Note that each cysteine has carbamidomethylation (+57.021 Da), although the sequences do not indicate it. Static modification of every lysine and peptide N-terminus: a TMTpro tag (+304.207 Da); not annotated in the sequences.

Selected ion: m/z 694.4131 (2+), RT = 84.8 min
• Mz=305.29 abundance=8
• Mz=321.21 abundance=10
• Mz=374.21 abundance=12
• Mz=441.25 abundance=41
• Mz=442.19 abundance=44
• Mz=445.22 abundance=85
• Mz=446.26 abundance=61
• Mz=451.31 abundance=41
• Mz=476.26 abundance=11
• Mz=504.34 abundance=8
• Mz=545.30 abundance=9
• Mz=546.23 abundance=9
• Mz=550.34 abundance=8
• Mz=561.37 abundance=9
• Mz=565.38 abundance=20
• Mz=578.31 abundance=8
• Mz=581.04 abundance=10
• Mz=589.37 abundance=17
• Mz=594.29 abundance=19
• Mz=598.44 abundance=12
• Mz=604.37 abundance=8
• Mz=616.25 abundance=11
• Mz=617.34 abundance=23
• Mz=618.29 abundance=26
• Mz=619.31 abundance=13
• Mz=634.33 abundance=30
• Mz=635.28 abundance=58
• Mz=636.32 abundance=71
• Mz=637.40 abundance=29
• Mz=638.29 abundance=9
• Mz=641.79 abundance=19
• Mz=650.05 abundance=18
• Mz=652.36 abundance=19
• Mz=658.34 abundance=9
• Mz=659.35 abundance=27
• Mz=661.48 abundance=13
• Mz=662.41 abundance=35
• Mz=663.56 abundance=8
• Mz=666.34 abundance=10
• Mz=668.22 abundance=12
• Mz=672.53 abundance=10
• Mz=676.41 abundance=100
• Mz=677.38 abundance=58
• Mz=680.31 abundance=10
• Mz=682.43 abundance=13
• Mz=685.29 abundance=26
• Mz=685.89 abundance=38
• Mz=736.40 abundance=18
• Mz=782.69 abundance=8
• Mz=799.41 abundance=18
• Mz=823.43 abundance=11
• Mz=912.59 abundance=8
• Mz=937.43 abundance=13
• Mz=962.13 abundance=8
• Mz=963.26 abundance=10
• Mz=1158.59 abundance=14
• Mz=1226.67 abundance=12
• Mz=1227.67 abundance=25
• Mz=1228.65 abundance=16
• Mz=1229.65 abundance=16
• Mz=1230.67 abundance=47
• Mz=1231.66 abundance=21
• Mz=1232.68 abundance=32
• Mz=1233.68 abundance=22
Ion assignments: 451.31 [y1] | 685.89 [parent-H2O^2+] | 565.38 [y2] | 652.36 [y3] | 736.40 [b4] | 799.41 [y4] | 589.37 [b3] | 937.43 [b6] | 476.26 [b2] | 823.43 [b5] | 561.37 [a3] | 912.59 [y5]
Ranking:
1. GNLFSNK | 98%
Modified residues: only the fixed ones
Chemical formula: C50[13C]14H104N12[15N]4O17
Calculated monoisotopic mass: 1386.8116 Da
Share of listed intensity explained: 15%
Backbone bonds with an ion: 5 of 6
Protein match: DIS3-like exonuclease 1 (DIS3L, Q8TF46)

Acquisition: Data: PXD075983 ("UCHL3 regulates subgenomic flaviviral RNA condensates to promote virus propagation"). Sample source (organism): Homo sapiens. Conditions of this sample: strain: HEK293; material: streptavidin pulldown of cell lysate; extract: biotinylated proteins (BASU proximity labelling, streptavidin enrichment); mixed conditions: ZIKV sfRNA-BoxB or control RNA motif, Zika virus or mock infection. Digestion was done with trypsin. Instrument: Q Exactive HF; fragmentation: CID. The fragment scans are low resolution (about ±0.5 m/z).